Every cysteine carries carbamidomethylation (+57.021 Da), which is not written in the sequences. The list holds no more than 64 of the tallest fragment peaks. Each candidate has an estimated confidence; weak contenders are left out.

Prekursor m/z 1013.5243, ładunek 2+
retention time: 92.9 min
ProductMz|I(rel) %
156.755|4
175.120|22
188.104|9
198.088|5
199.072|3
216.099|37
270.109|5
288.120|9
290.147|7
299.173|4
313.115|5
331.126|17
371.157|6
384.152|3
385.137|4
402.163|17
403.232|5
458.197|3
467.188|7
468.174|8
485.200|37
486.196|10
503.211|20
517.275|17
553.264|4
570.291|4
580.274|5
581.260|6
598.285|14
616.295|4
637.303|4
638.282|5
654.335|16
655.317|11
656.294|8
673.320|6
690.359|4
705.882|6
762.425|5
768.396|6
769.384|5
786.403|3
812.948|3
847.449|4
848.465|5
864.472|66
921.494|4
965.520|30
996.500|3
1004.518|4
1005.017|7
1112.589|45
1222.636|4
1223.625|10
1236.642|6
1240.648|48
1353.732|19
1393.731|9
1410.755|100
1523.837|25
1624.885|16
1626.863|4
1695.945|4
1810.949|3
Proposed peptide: NTDATIGLQFTPLHNIDR (near certain)
Molecular formula: C88H140N26O29; Theoretical neutral mass: 2025.0280 Da; Share of listed intensity explained: 88%; Backbone bonds with an ion: 15 of 17; Protein: Ecdysteroid-regulated 16 kDa protein (100101154, Q2F605); Residues: 49-66; Species: Bombyx mori; Neutral mass: 2025.034 Da; Order taken from the database: N1-T2, P12-L13
Peak annotations: 175.120 is y1, 290.147 is y2, 403.232 is y3, 517.275 is y4, 654.335 is y5, 864.472 is y7, 965.520 is y8, 1112.589 is y9, 1240.648 is y10, 1353.732 is y11, 1410.755 is y12, 705.882 is y12++, 1523.837 is y13, 762.425 is y13++, 1624.885 is y14, 812.948 is y14++, 848.465 is y15++, 1810.949 is y16, 216.099 is b2, 331.126 is b3, 402.163 is b4, 503.211 is b5, 616.295 is b6, 673.320 is b7, 786.403 is b8, 637.303 is y5-NH3, 847.449 is y7-NH3, 1222.636 is y10-H2O, 1223.625 is y10-NH3, 1393.731 is y12-NH3, 198.088 is b2-H2O, 199.072 is b2-NH3, 313.115 is b3-H2O, 384.152 is b4-H2O, 385.137 is b4-NH3, 485.200 is b5-H2O, 598.285 is b6-H2O, 656.294 is b7-NH3, 768.396 is b8-H2O, 188.104 is a2, 1004.518 is prec-H2O++, 1005.017 is prec-NH3++, 270.109 is internal TDA-H2O, 288.120 is internal TDA, 299.173 is internal GLQ, 690.359 is internal PLHNID

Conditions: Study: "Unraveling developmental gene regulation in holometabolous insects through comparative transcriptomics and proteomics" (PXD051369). This one is from Bombyx mori. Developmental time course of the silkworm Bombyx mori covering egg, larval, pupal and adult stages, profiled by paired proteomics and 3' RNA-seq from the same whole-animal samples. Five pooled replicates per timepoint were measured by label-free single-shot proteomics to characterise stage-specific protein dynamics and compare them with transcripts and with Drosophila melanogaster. The sample: material: whole animal; time: pupa, day 3 post-pupation; stage: pupa. The peptides result from digestion with trypsin. Note that the data were acquired on Orbitrap Exploris 480 with HCD fragmentation.